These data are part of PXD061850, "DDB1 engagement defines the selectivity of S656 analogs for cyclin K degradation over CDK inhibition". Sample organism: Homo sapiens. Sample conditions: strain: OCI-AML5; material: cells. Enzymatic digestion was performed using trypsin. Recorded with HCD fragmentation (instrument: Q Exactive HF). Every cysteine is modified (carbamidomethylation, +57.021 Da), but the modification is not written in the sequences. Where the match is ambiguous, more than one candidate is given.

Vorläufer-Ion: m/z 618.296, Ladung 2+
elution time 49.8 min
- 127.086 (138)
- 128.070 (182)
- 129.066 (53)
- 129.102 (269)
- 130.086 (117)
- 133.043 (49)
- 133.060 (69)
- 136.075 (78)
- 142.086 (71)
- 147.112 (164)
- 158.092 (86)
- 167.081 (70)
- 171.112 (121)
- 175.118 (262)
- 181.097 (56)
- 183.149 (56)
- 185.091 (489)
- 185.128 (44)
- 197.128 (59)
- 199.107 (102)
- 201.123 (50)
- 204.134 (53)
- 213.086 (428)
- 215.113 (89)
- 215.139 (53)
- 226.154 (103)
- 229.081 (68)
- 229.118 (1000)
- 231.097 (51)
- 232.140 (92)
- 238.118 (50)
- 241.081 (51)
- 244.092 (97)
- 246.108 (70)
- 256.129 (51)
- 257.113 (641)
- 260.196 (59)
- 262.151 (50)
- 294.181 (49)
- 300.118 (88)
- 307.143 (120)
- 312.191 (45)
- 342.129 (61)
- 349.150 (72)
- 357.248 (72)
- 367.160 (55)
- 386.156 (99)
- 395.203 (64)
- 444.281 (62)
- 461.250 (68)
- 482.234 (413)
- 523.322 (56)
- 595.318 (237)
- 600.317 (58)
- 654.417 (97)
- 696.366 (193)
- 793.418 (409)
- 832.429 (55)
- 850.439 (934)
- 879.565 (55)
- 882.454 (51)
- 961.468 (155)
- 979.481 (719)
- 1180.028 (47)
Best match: (+26)-TEEGPTLSYGR (likely, 80%); anything else (long shot, 20%)
Ion assignments:
mz,ion
229.118,a2
850.439,y8
979.481,y9
257.113,b2
482.234,y4
793.418,y7
175.118,y1
595.318,y5
696.366,y6
128.070,b1
961.468,y9-H2O
171.112,internal-PT-CO
199.107,internal-PT
386.156,b3
232.140,y2
215.113,y2-NH3
158.092,y1-NH3
136.075,imm Y
395.203,y3
197.128,internal-TL-H2O
181.097,internal-PT-H2O
832.429,y8-H2O
215.139,internal-TL
256.129,internal-GPT
201.123,internal-LS
238.118,internal-GPT-H2O
294.181,internal-PTL-H2O
312.191,internal-PTL